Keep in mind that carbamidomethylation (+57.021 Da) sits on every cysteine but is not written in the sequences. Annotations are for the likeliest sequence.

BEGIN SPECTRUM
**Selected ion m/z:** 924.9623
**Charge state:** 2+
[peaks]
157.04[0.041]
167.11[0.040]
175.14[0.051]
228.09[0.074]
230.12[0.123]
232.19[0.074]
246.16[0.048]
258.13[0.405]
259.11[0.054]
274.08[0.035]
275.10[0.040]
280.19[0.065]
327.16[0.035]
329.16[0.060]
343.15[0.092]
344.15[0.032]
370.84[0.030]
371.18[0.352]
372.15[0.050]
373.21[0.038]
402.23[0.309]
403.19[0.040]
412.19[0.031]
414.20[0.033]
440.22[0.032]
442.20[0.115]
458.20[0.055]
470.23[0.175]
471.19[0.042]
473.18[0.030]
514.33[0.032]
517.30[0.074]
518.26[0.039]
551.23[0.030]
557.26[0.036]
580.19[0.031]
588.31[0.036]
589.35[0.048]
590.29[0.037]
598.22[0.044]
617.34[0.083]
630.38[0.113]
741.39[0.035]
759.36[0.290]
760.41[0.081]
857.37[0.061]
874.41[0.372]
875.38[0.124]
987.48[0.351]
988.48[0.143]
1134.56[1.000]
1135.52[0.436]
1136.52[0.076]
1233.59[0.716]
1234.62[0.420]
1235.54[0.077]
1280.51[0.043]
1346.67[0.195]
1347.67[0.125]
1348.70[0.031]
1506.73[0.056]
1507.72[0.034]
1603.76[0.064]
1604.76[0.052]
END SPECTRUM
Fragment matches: 232.19 y2+ +GR | 402.23 y4+ +AV | 517.30 y5+ +D | 630.38 y6+ +I | 759.36 y7+ +E | 874.41 y8+ +D | 987.48 y9+ +I | 1134.56 y10+ +F | 1233.59 y11+ +V | 617.34 y11++ | 1346.67 y12+ +I | 1506.73 y13+ +C | 1603.76 y14+ +P | 246.16 b3+ +SSA | 343.15 b4+ +P | 741.39 y7-H2O+ | 857.37 y8-NH3+ | 228.09 b3-H2O+ | 598.22 b6-H2O+ | 588.31 a6+ | 403.19 y4+ isotope | 760.41 y7+ isotope | 875.38 y8+ isotope | 988.48 y9+ isotope | 1135.52 y10+ isotope | 1234.62 y11+ isotope | 1347.67 y12+ isotope | 1507.72 y13+ isotope | 1604.76 y14+ isotope
Candidate sequences:
  SSAPCIVFIDEIDAVGR, 99%
PTMs: only the fixed ones; Molecular formula: C80H129N21O27S; Precursor mass error: +0.7 ppm; Source protein: ATP-dependent zinc metalloprotease FtsH (ftsH, Q10Y67); Position in protein: 248-264; Species: Trichodesmium erythraeum; Precursor neutral mass: 1847.910 Da; Order not fixed by the main ion series: S1-A3, A14-V15, G16-R17

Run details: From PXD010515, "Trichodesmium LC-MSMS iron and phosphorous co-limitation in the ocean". The sample was obtained from Trichodesmium erythraeum IMS101. Peptides were generated by digestion with trypsin. The instrument used was Orbitrap Fusion. The fragment scans are low resolution (about ±0.5 m/z).